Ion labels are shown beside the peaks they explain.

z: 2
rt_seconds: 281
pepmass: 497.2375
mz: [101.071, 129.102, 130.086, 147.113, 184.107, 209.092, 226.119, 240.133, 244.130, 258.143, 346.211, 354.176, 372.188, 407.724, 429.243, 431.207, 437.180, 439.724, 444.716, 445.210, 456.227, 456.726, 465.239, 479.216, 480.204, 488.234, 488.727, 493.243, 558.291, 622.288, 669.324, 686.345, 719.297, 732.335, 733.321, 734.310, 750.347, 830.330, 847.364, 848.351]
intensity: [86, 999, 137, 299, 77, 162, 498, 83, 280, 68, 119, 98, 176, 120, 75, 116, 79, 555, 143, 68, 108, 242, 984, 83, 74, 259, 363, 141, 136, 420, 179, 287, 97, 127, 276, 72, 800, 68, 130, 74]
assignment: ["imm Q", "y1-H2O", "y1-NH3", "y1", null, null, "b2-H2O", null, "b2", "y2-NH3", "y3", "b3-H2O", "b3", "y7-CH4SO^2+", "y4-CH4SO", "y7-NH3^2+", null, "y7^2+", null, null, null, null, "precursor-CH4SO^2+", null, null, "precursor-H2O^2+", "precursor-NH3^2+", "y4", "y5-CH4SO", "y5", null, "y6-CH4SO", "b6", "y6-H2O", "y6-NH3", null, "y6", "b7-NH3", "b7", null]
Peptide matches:
* DKQEM[Oxidation]AQK: 0.99
PTMs: oxidation on M5
Theoretical neutral mass: 992.4597 Da
Mass error: +0.8 ppm
Matched intensity: 84%
Bonds covered: 7 of 7
Neutral mass: 992.460 Da
Specificity: one end was not made by the enzyme
Stretches of unproven order: none

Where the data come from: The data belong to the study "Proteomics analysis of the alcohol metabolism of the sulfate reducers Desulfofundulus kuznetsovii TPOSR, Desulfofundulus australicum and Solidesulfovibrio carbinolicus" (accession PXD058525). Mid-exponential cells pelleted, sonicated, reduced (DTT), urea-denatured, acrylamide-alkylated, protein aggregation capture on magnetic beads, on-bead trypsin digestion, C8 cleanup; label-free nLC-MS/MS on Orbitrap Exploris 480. Recorded for this sample: organism: Desulfofundulus kuznetsovii; strain: TPOSR; material: cells; genotype: wild type; treatment: electron donor: butanol; dose: 5 mM; medium: sulfate basal medium with cobalt and vitamin B12; time: mid-exponential phase; setting: 55 °C. Protease for the digest: trypsin. Mass spectrometer Orbitrap Exploris 480, fragmentation HCD.